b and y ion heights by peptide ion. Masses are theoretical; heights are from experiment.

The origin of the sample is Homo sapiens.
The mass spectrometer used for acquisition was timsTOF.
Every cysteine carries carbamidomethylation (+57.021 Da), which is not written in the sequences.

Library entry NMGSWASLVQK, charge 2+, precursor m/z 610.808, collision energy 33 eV
[303.112, 39] "b3"
[374.240, 83] "y3"
[487.324, 66] "y4"
[574.356, 100] "y5"
[645.393, 39] "y6"
[831.472, 93] "y7"
[847.377, 27] "b8"
[918.504, 43] "y8"
[975.526, 61] "y9"

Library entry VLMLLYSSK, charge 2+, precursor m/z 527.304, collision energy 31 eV
[344.200, 43] "b3"
[457.284, 70] "b4"
[484.240, 68] "y4"
[597.324, 23] "y5"
[710.408, 100] "y6"
[841.449, 74] "y7"
[954.533, 59] "y8"

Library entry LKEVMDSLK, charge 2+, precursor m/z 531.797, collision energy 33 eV
[260.197, 47] "y2"
[347.229, 24] "y3"
[371.229, 40] "b3"
[462.256, 44] "y4"
[593.296, 100] "y5"
[692.365, 83] "y6"
[716.365, 14] "b6"
[803.397, 45] "b7"
[821.407, 76] "y7"
[949.502, 79] "y8"

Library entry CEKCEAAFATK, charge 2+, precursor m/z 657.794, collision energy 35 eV
[290.081, 74] "b2"
[319.198, 75] "y3"
[418.175, 79] "b3"
[466.266, 100] "y4"
[537.303, 59] "y5"
[578.206, 19] "b4"
[608.340, 74] "y6"
[737.383, 43] "y7"
[778.286, 38] "b6"
[849.323, 30] "b7"
[897.413, 47] "y8"
[1025.508, 43] "y9"
[1067.428, 40] "b9"
[1168.476, 45] "b10"

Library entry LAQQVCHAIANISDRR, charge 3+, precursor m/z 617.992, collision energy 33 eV
[331.220, 35] "y2"
[508.286, 88] "y9++"
[576.815, 70] "y10++"
[656.831, 62] "y11++"
[706.365, 88] "y12++"
[770.394, 100] "y13++"
[834.423, 40] "y14++"
[839.428, 60] "b15++"
[908.441, 30] "b8"
[944.527, 7] "y8"

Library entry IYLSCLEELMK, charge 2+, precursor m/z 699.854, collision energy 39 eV
[277.155, 91] "b2"
[278.153, 74] "y2"
[390.239, 26] "b3"
[391.237, 52] "y3"
[477.271, 71] "b4"
[520.280, 52] "y4"
[637.301, 100] "b5"
[649.323, 59] "y5"
[762.407, 81] "y6"
[922.437, 97] "y7"
[1009.469, 97] "y8"
[1122.553, 50] "y9"
[1285.617, 21] "y10"

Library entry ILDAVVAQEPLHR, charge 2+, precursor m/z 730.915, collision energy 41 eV
[227.175, 6] "b2"
[312.178, 20] "y2"
[342.202, 60] "b3"
[413.239, 30] "b4"
[425.262, 7] "y3"
[512.308, 31] "b5"
[522.315, 44] "y4"
[611.376, 12] "b6"
[651.357, 36] "y5"
[682.413, 9] "b7"
[779.416, 51] "y6"
[810.472, 2] "b8"
[850.453, 100] "y7"
[939.515, 7] "b9"
[949.521, 90] "y8"
[1048.590, 32] "y9"
[1119.627, 16] "y10"
[1234.654, 19] "y11"
[1286.710, 3] "b12"
[1347.738, 3] "y12"

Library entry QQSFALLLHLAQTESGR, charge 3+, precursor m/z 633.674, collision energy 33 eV
[232.140, 30] "y2"
[319.172, 79] "y3"
[344.156, 52] "b3"
[612.838, 39] "y11++"
[669.380, 66] "y12++"
[675.346, 31] "b6"
[677.321, 100] "y6"
[704.899, 57] "y13++"
[748.358, 47] "y7"
[778.433, 52] "y14++"
[788.430, 19] "b7"
[821.949, 61] "y15++"
[861.442, 51] "y8"
[885.979, 50] "y16++"
[901.514, 6] "b8"
[998.501, 21] "y9"
[1111.585, 34] "y10"

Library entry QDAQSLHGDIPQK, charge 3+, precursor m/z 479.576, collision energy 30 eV
[315.130, 41] "b3"
[372.224, 66] "y3"
[397.711, 56] "y7++"
[443.188, 42] "b4"
[485.308, 61] "y4"
[497.769, 60] "y9++"
[530.221, 32] "b5"
[533.252, 48] "b10++"
[561.799, 55] "y10++"
[597.317, 6] "y11++"
[657.357, 100] "y6"
[794.416, 20] "y7"
[907.500, 6] "y8"
[952.412, 26] "b9"
[994.532, 24] "y9"